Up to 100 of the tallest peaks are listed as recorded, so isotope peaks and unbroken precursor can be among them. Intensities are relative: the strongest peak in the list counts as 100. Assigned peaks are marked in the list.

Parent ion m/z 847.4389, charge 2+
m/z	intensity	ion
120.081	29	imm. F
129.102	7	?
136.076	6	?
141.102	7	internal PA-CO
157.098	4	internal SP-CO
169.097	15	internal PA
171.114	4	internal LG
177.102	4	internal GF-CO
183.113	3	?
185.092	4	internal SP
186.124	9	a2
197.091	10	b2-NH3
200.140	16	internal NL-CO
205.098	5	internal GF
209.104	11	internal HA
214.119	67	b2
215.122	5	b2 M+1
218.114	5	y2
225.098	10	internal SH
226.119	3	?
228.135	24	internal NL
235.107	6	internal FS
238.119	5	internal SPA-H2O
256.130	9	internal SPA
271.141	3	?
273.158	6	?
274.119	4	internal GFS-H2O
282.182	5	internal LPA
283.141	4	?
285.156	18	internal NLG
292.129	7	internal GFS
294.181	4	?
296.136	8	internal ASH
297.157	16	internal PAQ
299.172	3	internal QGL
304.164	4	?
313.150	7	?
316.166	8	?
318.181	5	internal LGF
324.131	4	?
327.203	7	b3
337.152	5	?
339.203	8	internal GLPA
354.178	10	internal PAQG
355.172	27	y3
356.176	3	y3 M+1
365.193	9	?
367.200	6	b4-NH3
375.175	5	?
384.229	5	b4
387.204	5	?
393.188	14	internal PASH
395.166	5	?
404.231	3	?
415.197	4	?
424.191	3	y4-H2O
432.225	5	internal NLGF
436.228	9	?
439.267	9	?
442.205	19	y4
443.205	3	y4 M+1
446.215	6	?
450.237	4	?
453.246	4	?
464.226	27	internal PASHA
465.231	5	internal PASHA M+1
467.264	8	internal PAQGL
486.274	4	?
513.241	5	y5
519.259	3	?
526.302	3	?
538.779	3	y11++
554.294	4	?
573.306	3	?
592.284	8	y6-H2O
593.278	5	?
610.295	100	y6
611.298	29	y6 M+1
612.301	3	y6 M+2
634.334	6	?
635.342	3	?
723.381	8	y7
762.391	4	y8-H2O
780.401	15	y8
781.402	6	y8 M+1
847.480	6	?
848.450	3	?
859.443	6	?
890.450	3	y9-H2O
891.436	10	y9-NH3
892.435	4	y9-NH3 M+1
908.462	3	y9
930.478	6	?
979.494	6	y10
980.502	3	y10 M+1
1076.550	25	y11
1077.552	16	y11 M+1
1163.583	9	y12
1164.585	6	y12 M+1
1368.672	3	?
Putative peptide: VNLGFSPAQGLPASHAQ
Conf.: almost certain, 99%
Modified residues: none; Calculated monoisotopic mass: 1692.8584 Da; Bonds covered: 14 of 16; Peptide ends: one end was not made by the enzyme; Stretches of unproven order: V1-N2, A16-Q17

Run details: The peptides result from digestion with trypsin. Mass spectrometer: Q Exactive. Fragmentation method: HCD.